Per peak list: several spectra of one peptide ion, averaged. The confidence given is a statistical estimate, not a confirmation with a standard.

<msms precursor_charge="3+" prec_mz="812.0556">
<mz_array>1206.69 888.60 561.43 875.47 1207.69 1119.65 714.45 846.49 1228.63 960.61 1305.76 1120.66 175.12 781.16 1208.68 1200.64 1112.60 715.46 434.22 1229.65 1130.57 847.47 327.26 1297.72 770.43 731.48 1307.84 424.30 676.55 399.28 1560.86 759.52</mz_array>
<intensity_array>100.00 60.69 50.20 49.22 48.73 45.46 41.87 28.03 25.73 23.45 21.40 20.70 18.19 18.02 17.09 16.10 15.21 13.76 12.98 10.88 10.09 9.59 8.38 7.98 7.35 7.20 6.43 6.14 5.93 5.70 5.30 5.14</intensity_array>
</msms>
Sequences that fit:
#1 DRLEEAC(cam)PGTVSC(cam)ADVLALMAR: 90%
Modified residues: carbamidomethylation on C7 and carbamidomethylation on C13
Chemical formula: C99H168N30O35S3
Share of listed intensity explained: 77%
Bond coverage: 8 of 21
Residues the ladder does not order: D1-A6, P8-T10, C13-A14, D15-L17, A18-A21
Marked peaks: y1 = 175.12, y5 = 561.43, y8 = 888.60, y10 = 1119.65, y11 = 1206.69, y12 = 1305.76, y15 = 1560.86, y15++ = 781.16, b6 = 714.45, b11 = 1228.63, b21++ = 1130.57, b10-NH3 = 1112.60, b12-H2O = 1297.72, a7 = 846.49, a11 = 1200.64, b6 isotope = 715.46, y10 isotope = 1120.66, y11 isotope = 1207.69, b11 isotope = 1229.65

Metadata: The sample is from Zea mays. Fragmentation | HCD. Expect fragment mass errors of up to 0.5 m/z.